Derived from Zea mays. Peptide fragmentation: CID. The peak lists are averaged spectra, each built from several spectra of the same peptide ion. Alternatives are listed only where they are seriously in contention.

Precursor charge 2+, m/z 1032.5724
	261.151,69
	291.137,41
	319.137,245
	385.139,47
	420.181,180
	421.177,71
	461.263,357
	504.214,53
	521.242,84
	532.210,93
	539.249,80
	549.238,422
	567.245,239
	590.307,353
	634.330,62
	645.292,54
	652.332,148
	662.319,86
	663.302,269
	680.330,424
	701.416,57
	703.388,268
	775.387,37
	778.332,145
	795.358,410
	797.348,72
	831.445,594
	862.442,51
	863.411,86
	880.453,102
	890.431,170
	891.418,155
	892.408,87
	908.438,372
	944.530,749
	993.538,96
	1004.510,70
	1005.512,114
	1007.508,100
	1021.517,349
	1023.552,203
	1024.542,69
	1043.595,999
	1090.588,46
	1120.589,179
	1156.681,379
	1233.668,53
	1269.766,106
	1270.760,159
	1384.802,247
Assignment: NGFTFLDLIVIQIESLNK
Assignment confidence: 99%
Theoretical neutral mass: 2063.1303 Da
Matched intensity: 90%
Bond coverage: 13 of 17
Matched peaks:
	261.151,69 <y2>
	291.137,41 <a3>
	319.137,245 <b3>
	385.139,47 <unknown>
	420.181,180 <b4>
	421.177,71 <b4 iso1>
	461.263,357 <y4>
	504.214,53 <unknown>
	521.242,84 <unknown>
	532.210,93 <unknown>
	539.249,80 <a5>
	549.238,422 <b5-H2O>
	567.245,239 <b5>
	590.307,353 <y5>
	634.330,62 <unknown>
	645.292,54 <unknown>
	652.332,148 <a6>
	662.319,86 <b6-H2O>
	663.302,269 <b6-NH3>
	680.330,424 <b6>
	701.416,57 <unknown>
	703.388,268 <y6>
	775.387,37 <unknown>
	778.332,145 <b7-NH3>
	795.358,410 <b7>
	797.348,72 <unknown>
	831.445,594 <y7>
	862.442,51 <unknown>
	863.411,86 <unknown>
	880.453,102 <a8>
	890.431,170 <b8-H2O>
	891.418,155 <b8-NH3>
	892.408,87 <b8-NH3 iso1>
	908.438,372 <b8>
	944.530,749 <y8>
	993.538,96 <a9>
	1004.510,70 <b9-NH3>
	1005.512,114 <unknown>
	1007.508,100 <unknown>
	1021.517,349 <b9>
	1023.552,203 <precursor-H2O(2+)>
	1024.542,69 <unknown>
	1043.595,999 <y9>
	1090.588,46 <unknown>
	1120.589,179 <b10>
	1156.681,379 <y10>
	1233.668,53 <b11>
	1269.766,106 <y11>
	1270.760,159 <y11 iso1>
	1384.802,247 <y12>